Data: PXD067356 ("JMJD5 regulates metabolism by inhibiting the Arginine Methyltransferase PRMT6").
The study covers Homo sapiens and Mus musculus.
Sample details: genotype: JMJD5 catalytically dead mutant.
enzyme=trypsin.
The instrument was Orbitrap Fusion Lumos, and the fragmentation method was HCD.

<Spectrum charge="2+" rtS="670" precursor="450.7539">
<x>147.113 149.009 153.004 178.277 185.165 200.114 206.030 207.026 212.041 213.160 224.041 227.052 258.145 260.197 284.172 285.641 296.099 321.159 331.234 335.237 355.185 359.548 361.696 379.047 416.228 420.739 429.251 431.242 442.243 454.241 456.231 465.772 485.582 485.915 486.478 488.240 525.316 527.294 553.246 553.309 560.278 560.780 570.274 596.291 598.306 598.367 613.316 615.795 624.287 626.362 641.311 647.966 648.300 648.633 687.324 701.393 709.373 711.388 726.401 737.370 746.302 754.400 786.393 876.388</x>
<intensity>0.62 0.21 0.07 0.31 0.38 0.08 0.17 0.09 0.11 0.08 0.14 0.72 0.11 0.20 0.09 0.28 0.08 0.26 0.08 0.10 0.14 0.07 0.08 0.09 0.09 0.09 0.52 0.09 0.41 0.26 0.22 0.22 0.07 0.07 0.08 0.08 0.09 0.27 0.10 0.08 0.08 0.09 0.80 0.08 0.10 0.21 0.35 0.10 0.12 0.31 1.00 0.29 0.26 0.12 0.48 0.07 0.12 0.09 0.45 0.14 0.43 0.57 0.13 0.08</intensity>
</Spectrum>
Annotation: y1+ +K at 147.113, y2+ +L at 260.197, y3+ +A at 331.234, y7+ at 701.393, b1+ +[Carbamyl]-R at 200.114, b4+ +AGQ at 456.231, b5+ +N at 570.274, b5++ at 285.641, b6+ +A at 641.311, b6++ at 321.159, b7+ +L at 754.400, b5-NH3+ at 553.246, b6-NH3+ at 624.287, b7-NH3+ at 737.370, a6+ at 613.316, a7+ at 726.401, prec-NH3++ at 442.243
Matches:
#1 [Carbamyl]-RAGQNALK [85%]
#2 something unlisted [15%]
Modifications: carbamylation on the N-terminus
Chemical formula: C36H65N15O12
Calculated monoisotopic mass: 899.4937 Da
Error: -0.5 ppm
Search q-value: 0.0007
Measured neutral mass: 899.493 Da
Stretches of unproven order: A2-Q4